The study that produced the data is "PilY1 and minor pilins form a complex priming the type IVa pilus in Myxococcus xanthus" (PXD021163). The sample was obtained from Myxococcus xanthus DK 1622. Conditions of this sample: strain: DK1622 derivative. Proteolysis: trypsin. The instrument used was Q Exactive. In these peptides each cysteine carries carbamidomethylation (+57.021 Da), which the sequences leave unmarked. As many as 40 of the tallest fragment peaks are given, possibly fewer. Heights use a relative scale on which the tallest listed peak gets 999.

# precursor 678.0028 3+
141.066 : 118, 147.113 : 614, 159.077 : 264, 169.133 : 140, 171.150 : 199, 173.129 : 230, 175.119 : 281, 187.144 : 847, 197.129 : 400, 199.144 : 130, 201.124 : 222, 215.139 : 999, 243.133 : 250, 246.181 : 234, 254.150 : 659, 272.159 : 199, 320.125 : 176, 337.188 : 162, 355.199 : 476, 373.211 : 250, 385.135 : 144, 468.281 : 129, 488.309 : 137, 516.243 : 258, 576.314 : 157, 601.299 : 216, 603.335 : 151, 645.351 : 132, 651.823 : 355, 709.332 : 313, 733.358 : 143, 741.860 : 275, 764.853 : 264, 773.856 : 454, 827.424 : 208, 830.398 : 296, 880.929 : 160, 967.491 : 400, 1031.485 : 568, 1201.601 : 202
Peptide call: GTLTIEDTGIGM[Oxidation]SHDELVK - very high
Formula: C85H142N22O33S; Theoretical neutral mass: 2030.9830 Da; Precursor mass error: +1.7 ppm; Matched intensity: 82%; Cleavages seen: 13 of 18; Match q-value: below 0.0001; Protein: Chaperone protein HtpG (htpG, Q1CZI7); Taxon: Myxococcus xanthus; Observed mass: 2030.987 Da; Residues the ladder does not order: G1-T2, G9-I10, G11-M12, S13-H14, E16-L17
Peak labels: {"215.14": "TL internal", "187.14": "TL-CO internal", "254.15": "b3-H2O", "147.11": "y1", "1031.49": "y9", "355.20": "b4-H2O", "773.86": "y14^2", "197.13": "TL-H2O internal", "967.49": "y9-CH4SO", "651.82": "y12^2", "709.33": "y13^2", "830.40": "y15^2", "741.86": "y14-CH4SO^2", "159.08": "b2", "764.85": "y14-H2O^2", "516.24": "y9^2", "373.21": "b4", "243.13": "IE internal", "246.18": "y2", "601.30": "y11^2", "827.42": "y7", "1201.60": "y11", "272.16": "b3", "880.93": "y16^2", "603.34": "y5", "488.31": "y4", "468.28": "b5-H2O", "141.07": "b2-H2O"}